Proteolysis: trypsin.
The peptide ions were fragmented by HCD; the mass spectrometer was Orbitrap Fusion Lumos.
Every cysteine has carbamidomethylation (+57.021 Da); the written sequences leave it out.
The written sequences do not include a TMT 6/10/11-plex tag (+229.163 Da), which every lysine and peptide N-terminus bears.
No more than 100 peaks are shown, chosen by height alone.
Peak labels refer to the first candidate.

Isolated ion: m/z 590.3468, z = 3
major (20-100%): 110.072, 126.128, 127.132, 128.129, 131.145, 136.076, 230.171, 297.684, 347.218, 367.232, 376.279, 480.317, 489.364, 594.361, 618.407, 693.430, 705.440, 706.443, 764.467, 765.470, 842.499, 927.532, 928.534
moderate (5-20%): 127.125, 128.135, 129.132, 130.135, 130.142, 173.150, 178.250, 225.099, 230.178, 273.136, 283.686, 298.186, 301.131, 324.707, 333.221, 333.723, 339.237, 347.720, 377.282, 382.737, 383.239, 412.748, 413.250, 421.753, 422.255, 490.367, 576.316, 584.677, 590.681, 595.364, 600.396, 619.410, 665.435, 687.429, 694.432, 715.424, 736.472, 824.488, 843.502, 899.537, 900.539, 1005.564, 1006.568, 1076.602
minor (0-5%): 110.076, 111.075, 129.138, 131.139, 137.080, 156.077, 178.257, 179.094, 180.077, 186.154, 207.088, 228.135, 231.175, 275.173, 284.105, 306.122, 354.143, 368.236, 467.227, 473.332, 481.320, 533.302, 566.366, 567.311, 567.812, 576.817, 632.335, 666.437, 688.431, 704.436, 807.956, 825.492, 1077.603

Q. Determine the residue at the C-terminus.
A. It is lysine (K).

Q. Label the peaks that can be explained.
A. [(376.279, "y1 +K"), (489.364, "y2 +I"), (618.407, "y3 +E"), (705.440, "y4 +S"), (842.499, "y5 +H"), (421.753, "y5(2+)"), (1005.564, "y6 +Y"), (1076.602, "y7 +A"), (367.232, "b1 +H"), (480.317, "b2 +L"), (594.361, "b3 +N"), (297.684, "b3(2+)"), (693.430, "b4 +V"), (347.218, "b4(2+)"), (764.467, "b5 +A"), (382.737, "b5(2+)"), (927.532, "b6 +Y"), (576.316, "b8(2+) +HS"), (600.396, "y3-H2O"), (687.429, "y4-H2O"), (824.488, "y5-H2O"), (412.748, "y5-H2O(2+)"), (567.311, "b8-H2O(2+)"), (339.237, "a1"), (566.366, "a3"), (665.435, "a4"), (736.472, "a5"), (899.537, "a6"), (207.088, "internal HS-H2O"), (225.099, "internal HS"), (228.135, "internal LN"), (273.136, "internal YH-CO"), (301.131, "internal YH"), (354.143, "internal HSE"), (467.227, "internal HSEI"), (110.072, "immonium H"), (136.076, "immonium Y"), (230.171, "tag ion"), (126.128, "reporter ion"), (127.125, "reporter ion"), (127.132, "reporter ion"), (128.129, "reporter ion"), (128.135, "reporter ion"), (129.132, "reporter ion"), (129.138, "reporter ion"), (130.135, "reporter ion"), (130.142, "reporter ion"), (131.139, "reporter ion"), (131.145, "reporter ion"), (111.075, "immonium H iso1"), (137.080, "immonium Y iso1"), (231.175, "tag ion iso1"), (298.186, "b3(2+) iso1"), (347.720, "b4(2+) iso1"), (368.236, "b1 iso1"), (377.282, "y1 iso1"), (383.239, "b5(2+) iso1"), (413.250, "y5-H2O(2+) iso1"), (422.255, "y5(2+) iso1"), (481.320, "b2 iso1"), (490.367, "y2 iso1"), (567.812, "b8-H2O(2+) iso1"), (576.817, "b8(2+) iso1"), (595.364, "b3 iso1"), (619.410, "y3 iso1"), (666.437, "a4 iso1"), (688.431, "y4-H2O iso1"), (694.432, "b4 iso1"), (706.443, "y4 iso1"), (765.470, "b5 iso1"), (825.492, "y5-H2O iso1"), (843.502, "y5 iso1"), (900.539, "a6 iso1"), (928.534, "b6 iso1"), (1006.568, "y6 iso1"), (1077.603, "y7 iso1")]

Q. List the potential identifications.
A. HLNVAYHSEIK (0.99)

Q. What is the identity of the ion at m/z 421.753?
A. m/z 421.753 represents y5(2+), namely the last 5 residues (HSEIK), charge 2+.

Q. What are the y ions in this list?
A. y1, y2, y3, y4, y5, y6 and y7.

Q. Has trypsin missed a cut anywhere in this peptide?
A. None present.

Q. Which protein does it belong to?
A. Extracellular solute-binding protein family 5 (Dhaf_0337, B8G0Y5), residues 46 to 56.